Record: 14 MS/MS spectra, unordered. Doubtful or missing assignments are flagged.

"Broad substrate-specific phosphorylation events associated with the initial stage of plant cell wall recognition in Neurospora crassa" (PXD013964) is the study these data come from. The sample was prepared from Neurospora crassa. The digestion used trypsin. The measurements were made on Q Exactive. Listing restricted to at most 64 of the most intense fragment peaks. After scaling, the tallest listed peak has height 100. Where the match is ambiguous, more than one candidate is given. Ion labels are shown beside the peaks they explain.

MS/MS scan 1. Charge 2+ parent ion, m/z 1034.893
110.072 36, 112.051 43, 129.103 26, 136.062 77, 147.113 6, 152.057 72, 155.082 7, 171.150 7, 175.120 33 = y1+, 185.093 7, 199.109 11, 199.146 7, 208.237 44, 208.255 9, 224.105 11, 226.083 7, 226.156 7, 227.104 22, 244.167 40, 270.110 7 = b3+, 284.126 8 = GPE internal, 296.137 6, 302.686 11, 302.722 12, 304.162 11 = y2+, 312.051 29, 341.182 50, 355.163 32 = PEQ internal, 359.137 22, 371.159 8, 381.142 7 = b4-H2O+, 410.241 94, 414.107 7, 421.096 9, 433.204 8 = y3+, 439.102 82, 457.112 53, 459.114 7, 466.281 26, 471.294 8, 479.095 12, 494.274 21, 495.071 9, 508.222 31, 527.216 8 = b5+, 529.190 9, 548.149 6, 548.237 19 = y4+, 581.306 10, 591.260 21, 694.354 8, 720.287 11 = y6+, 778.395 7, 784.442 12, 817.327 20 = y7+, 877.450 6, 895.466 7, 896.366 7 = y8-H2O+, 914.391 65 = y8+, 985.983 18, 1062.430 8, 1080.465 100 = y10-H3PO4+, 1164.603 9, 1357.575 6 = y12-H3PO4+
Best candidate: DGPEQSNYPS(+79.97)PPGDDEER (confidence 98%)

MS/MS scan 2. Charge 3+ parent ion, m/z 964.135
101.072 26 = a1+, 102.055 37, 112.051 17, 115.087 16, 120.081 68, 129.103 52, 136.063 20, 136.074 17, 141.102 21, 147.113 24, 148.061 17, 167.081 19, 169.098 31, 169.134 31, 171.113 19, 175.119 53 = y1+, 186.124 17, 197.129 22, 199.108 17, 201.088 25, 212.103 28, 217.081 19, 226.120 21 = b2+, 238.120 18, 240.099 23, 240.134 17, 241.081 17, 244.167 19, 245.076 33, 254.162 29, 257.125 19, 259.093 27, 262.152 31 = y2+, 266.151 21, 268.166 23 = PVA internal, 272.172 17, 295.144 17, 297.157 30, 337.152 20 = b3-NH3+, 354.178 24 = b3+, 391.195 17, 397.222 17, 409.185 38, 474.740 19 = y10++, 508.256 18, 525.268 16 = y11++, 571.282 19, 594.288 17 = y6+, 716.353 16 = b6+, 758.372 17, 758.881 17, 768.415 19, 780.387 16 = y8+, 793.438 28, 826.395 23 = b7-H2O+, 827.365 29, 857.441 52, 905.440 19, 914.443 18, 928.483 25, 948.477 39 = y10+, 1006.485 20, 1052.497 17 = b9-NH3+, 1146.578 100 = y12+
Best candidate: QPQQPHQPQQS(+79.97)PVALPTPASVASSSSR (confidence 90%)

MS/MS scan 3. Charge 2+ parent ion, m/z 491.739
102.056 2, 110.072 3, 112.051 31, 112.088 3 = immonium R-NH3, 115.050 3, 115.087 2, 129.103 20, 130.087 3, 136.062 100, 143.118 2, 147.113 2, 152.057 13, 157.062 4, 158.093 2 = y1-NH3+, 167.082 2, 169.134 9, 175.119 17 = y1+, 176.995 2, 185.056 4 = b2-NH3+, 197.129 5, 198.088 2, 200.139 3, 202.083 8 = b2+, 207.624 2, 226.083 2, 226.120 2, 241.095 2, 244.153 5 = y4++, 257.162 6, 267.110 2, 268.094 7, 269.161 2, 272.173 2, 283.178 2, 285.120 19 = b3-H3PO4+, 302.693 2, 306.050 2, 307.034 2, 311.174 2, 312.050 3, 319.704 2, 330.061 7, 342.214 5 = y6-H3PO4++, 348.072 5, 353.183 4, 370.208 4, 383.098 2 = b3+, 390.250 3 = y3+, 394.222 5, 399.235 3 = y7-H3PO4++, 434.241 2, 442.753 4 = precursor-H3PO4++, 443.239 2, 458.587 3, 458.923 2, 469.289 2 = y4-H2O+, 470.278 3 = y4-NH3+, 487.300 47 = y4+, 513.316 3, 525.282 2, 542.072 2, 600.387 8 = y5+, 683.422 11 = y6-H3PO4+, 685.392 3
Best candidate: SNT(+79.97)LPSKR (confidence 99%)

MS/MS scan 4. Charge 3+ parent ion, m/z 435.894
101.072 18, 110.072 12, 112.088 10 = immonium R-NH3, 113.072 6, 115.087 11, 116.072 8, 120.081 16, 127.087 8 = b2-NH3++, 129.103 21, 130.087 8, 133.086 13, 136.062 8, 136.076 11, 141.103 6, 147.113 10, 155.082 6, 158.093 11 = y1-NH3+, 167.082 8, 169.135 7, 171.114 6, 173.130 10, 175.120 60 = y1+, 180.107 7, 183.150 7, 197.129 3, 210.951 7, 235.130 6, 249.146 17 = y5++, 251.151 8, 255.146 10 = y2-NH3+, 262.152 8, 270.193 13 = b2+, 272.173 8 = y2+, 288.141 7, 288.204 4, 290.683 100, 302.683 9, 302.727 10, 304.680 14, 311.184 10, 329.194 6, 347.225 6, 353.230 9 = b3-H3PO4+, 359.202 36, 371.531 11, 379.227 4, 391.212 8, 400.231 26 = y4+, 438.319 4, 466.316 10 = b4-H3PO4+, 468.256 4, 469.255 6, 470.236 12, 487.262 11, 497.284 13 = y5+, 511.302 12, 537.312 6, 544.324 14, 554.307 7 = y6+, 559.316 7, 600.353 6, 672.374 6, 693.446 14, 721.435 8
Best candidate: RLT(+79.97)ISTGPGAPR (confidence 45%); or RLTIS(+79.97)TGPGAPR (confidence 35%); or RLTIST(+79.97)GPGAPR (confidence 15%)
Localization is not certain.

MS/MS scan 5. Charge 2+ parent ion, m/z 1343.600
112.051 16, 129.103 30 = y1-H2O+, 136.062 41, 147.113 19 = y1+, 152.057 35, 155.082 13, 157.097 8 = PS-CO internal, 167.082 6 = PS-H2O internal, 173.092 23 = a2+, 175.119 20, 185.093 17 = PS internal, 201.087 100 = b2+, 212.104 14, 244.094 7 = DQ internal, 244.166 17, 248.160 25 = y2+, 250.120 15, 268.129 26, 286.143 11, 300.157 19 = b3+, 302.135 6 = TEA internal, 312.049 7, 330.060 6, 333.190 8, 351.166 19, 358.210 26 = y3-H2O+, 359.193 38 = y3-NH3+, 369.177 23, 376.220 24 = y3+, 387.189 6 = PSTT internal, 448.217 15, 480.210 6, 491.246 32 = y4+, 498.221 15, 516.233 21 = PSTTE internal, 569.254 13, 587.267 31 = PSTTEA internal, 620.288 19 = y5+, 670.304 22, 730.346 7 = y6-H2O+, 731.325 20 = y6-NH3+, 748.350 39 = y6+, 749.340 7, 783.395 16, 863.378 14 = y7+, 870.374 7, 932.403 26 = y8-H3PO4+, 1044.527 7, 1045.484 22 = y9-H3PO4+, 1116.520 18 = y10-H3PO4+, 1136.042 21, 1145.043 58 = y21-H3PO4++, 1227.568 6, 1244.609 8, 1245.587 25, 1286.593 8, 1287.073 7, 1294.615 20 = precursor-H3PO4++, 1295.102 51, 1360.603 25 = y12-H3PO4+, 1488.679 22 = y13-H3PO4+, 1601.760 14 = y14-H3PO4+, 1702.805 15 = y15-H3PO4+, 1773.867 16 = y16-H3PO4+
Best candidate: AEVPSTTEATLKDEALS(+79.97)DQEDQTK (confidence 99%)

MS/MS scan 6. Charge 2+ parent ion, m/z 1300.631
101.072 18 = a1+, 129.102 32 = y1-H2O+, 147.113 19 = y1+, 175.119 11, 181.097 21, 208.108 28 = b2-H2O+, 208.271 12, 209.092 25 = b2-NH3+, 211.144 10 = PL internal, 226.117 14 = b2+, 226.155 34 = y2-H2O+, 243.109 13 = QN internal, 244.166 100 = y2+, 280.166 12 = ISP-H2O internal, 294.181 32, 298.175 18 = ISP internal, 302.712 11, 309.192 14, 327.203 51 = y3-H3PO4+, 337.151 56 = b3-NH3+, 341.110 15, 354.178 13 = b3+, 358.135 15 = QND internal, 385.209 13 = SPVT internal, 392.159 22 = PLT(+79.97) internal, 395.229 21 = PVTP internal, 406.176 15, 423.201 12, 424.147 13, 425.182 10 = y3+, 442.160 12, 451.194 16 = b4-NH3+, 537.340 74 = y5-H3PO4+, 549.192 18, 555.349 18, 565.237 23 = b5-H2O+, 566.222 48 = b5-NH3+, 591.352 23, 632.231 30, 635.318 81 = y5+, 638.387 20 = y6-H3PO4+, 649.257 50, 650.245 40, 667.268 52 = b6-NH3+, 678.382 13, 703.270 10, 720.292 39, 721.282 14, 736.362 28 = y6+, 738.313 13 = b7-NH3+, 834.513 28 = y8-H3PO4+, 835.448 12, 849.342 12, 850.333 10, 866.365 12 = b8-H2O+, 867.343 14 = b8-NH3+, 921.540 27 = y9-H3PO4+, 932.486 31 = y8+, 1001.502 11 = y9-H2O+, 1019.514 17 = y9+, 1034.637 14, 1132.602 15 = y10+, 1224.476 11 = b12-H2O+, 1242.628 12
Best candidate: QPQNDTAEAGDDLIISPVTPLT(+79.97)PK (confidence 90%)

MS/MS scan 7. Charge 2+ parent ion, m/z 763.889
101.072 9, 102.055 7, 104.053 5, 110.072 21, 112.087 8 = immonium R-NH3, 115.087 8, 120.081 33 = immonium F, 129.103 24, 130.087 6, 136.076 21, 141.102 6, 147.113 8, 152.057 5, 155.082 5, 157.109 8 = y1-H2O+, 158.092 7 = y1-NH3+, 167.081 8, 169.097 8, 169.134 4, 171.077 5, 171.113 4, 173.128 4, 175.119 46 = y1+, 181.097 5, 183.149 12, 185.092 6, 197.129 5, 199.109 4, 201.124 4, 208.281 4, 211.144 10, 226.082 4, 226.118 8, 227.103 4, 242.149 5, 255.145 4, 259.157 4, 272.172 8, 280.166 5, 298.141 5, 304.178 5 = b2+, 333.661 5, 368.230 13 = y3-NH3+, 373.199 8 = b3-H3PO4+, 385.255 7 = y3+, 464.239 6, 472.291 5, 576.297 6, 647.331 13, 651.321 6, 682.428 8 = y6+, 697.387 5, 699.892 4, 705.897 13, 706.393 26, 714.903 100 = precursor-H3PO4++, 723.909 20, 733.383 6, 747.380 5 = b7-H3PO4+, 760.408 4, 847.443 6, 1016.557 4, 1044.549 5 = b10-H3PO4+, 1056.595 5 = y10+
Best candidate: RFS(+79.97)SSSLPSLPLR (confidence 75%); or RFSSSS(+79.97)LPSLPLR (confidence 5%); or RFSSS(+79.97)SLPSLPLR (confidence 5%)
Localization is not certain.

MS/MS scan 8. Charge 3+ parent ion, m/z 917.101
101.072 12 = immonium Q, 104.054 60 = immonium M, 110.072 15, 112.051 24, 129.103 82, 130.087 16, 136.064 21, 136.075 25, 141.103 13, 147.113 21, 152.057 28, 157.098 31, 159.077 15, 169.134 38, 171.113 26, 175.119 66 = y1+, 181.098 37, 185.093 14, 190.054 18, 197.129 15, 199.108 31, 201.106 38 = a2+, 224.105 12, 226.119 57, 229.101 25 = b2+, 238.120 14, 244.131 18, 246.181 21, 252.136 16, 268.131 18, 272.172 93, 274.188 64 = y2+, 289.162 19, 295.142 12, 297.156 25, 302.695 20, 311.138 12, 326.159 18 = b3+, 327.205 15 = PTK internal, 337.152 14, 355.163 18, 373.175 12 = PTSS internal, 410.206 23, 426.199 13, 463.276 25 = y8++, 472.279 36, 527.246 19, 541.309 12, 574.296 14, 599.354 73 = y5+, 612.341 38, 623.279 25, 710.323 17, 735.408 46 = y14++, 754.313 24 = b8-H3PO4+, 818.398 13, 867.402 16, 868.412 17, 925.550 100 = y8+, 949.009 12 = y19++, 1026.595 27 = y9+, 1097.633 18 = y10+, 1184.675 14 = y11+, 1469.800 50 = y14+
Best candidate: MPPS(+79.97)QSGSPGSSVPTSSATPTKPVEVR via the M+1 peak (confidence 90%)

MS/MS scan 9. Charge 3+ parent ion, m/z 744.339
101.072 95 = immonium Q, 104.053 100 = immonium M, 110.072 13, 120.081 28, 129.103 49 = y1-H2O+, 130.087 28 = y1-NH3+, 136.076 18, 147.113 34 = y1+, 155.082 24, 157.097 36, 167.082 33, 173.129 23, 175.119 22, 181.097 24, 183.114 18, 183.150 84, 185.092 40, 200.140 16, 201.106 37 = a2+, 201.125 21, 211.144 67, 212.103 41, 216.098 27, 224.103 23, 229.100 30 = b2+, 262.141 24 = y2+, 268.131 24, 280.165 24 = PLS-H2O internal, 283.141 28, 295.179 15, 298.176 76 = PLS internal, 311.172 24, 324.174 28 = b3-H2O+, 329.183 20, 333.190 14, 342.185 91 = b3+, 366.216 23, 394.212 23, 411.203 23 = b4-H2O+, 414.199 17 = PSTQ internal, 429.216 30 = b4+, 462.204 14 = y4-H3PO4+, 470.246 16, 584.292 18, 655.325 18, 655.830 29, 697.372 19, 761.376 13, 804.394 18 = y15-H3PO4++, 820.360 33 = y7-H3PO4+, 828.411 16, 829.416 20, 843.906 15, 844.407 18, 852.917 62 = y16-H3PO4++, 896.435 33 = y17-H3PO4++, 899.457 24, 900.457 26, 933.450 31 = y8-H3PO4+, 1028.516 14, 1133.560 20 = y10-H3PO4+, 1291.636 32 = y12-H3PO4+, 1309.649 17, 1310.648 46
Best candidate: MPLSPSTQGTSIISRDS(+79.97)MDK (confidence 75%); or MPLSPSTQGTSIIS(+79.97)RDSMDK (confidence 20%)
Localization is not certain.

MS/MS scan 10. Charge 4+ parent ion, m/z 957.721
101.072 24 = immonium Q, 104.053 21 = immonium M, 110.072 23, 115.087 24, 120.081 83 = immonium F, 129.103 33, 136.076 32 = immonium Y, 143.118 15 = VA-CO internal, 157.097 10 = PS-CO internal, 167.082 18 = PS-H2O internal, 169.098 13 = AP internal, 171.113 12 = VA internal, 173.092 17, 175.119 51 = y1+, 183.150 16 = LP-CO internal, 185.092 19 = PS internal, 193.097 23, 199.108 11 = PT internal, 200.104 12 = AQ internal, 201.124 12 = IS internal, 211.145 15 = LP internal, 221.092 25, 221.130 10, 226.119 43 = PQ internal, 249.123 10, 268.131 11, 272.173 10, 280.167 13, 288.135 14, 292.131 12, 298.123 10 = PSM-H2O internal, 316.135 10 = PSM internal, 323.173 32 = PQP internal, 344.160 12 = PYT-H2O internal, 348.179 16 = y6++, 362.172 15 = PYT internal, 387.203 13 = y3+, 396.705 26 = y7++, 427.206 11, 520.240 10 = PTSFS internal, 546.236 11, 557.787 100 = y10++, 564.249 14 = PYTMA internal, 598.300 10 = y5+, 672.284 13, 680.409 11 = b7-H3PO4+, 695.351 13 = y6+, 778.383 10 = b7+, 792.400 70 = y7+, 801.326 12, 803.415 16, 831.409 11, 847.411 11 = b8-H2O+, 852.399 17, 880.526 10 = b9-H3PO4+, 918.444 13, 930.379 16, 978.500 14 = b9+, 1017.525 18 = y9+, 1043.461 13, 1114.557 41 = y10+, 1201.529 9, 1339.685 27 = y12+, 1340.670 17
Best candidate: KAS(+79.97)VAQISLPSMLPTSFSPYTMAPQPPQPPPNPDR (confidence 90%)

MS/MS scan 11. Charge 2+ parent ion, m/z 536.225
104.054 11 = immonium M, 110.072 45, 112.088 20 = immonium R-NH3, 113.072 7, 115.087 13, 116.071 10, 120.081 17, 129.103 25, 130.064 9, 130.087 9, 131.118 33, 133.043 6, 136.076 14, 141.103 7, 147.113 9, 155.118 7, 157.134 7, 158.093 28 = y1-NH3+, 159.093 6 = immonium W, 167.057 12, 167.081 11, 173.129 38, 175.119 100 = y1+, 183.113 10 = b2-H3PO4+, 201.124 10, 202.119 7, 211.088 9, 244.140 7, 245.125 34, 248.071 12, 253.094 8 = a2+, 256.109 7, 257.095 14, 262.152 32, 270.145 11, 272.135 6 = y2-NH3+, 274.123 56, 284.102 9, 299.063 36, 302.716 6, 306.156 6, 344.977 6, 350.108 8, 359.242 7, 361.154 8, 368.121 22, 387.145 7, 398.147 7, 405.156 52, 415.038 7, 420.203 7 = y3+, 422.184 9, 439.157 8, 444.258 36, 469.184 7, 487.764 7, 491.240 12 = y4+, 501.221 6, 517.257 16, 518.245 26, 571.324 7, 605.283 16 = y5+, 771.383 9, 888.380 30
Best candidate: LS(+79.97)WNAMNR (confidence 99%)

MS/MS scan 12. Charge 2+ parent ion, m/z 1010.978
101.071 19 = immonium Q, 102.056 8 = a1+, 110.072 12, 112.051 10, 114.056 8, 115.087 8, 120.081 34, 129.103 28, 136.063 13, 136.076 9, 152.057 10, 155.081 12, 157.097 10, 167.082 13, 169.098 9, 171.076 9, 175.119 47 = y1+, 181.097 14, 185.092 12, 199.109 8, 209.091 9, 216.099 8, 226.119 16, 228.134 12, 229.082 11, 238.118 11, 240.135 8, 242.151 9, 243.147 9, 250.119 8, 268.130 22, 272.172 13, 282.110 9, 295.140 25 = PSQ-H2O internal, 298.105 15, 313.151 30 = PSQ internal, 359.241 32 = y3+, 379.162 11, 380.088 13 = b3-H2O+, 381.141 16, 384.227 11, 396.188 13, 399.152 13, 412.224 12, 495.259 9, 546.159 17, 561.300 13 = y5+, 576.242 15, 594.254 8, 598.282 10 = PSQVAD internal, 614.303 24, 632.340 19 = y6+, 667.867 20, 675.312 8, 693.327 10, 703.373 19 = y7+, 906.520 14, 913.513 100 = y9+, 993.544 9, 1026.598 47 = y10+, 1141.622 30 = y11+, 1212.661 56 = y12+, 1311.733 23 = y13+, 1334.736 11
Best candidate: EST(+79.97)PSQVADLPLAASDLAR (confidence 70%); or ES(+79.97)TPSQVADLPLAASDLAR (confidence 20%)
Localization is not certain.

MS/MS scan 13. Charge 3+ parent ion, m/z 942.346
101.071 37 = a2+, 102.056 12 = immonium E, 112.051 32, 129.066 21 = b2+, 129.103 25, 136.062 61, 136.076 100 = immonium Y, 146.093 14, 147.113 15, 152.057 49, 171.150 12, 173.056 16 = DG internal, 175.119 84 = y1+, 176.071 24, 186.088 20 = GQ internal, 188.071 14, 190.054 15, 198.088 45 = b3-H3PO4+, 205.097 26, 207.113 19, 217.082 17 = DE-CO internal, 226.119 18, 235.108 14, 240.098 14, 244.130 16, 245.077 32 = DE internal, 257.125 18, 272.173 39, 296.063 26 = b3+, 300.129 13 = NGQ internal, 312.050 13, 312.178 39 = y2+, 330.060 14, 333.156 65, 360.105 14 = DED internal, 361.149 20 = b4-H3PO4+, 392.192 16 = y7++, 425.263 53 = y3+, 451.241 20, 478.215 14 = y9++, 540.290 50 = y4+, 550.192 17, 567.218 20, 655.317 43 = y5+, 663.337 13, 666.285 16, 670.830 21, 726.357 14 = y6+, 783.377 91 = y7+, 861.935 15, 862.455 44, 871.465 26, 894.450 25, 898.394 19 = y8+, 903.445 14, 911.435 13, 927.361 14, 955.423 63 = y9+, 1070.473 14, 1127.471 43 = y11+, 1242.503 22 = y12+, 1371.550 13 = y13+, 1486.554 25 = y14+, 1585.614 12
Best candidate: GAS(+79.97)YSS(+79.97)ENGQVVDEDGDGDGADDLHR (confidence 65%); or GAS(+79.97)YS(+79.97)SENGQVVDEDGDGDGADDLHR (confidence 25%); or GASYS(+79.97)S(+79.97)ENGQVVDEDGDGDGADDLHR (confidence 10%)
Localization is not certain.

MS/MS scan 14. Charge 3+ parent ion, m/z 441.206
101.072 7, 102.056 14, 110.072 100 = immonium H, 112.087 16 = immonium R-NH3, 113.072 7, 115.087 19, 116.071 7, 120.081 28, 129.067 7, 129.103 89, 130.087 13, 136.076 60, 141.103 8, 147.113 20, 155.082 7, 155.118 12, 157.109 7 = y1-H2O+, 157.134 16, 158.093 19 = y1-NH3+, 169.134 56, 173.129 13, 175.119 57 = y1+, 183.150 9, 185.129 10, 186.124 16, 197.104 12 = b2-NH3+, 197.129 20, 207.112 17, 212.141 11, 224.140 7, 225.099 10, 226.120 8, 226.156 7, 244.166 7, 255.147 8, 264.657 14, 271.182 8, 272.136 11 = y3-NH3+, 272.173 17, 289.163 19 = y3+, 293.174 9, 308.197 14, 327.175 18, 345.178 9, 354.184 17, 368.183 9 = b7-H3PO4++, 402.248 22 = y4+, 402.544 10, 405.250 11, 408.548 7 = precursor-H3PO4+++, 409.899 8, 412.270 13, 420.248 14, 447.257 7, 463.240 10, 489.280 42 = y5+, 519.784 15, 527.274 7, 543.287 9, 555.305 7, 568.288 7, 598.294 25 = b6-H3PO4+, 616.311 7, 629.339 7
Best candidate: GRSS(+79.97)IDHSIGGR (confidence 50%); or GRS(+79.97)SIDHSIGGR (confidence 40%)
Localization is not certain.